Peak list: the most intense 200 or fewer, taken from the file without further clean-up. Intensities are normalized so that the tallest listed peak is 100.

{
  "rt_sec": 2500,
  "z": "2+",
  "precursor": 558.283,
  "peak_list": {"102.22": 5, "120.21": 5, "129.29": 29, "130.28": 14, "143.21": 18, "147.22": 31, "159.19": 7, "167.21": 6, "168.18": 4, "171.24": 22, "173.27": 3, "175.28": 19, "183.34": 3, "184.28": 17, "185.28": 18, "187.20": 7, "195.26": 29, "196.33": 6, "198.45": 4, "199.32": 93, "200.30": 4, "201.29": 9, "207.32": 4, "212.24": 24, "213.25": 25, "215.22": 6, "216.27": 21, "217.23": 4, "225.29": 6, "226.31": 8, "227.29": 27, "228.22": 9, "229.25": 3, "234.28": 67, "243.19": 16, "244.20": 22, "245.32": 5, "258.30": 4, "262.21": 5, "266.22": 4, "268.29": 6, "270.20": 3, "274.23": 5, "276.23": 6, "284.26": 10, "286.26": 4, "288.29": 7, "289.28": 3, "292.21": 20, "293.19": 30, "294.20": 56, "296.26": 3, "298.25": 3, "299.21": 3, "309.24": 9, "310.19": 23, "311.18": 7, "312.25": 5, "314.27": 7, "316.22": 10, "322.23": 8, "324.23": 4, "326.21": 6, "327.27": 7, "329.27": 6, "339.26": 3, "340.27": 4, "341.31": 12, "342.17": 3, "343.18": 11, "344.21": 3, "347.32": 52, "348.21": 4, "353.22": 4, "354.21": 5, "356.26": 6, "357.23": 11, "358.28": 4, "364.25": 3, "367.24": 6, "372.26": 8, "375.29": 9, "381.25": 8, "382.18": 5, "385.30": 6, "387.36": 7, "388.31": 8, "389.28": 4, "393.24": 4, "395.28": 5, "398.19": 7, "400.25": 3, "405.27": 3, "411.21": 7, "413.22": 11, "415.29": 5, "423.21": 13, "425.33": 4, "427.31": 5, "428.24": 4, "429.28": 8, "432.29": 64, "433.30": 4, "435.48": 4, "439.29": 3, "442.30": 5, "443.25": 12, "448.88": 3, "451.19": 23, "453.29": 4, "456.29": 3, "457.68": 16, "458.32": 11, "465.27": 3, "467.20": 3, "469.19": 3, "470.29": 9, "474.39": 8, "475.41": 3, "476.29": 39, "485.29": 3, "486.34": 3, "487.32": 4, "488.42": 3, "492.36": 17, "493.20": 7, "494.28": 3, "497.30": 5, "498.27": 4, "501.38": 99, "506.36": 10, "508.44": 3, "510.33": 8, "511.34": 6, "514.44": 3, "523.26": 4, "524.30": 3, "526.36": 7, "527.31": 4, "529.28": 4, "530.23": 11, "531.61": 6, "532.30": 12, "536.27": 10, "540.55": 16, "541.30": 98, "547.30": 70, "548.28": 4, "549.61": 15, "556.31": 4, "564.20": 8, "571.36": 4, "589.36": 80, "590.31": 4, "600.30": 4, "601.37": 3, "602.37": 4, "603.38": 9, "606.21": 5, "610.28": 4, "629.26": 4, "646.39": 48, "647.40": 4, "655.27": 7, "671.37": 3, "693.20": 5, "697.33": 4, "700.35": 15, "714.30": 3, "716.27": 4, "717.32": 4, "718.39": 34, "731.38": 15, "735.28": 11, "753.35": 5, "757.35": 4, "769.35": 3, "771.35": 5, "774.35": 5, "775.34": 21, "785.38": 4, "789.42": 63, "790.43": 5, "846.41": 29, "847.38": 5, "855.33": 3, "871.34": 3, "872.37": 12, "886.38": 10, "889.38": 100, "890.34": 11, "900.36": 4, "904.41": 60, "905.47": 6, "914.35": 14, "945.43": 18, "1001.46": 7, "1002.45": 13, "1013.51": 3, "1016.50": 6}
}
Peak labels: 147.22 = y1 +K; 234.28 = y2 +S; 347.32 = y3 +L; 476.29 = y4 +E; 589.36 = y5 +L; 718.39 = y6 +E; 789.42 = y7 +A; 904.41 = y8 +D; 501.38 = y9²⁺ +P; 212.24 = b2 +NP; 398.19 = b4 +DA; 769.35 = b7 +ELE; 458.32 = y4-H2O; 309.24 = b3-H2O; 310.19 = b3-NH3; 381.25 = b4-NH3; 549.61 = precursor-H2O²⁺; 590.31 = y5 iso1; 790.43 = y7 iso1; 905.47 = y8 iso1
Best candidate: NPDAELELSK
Certainty: 99%
Modified residues: none
Molecular formula: C47H78N12O19
Matched intensity: 26%
Organism: Salmonella phage
Order taken from the database: none

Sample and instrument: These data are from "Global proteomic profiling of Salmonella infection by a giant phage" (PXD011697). The sample originates from Salmonella phage SPN3US. Sample details: material: cells; medium: M9CA medium with glucose. Peptides were produced with trypsin as the protease. Mass spectrometer used: Orbitrap Fusion Lumos. Low-resolution MS/MS; allow 0.5 m/z on fragment masses.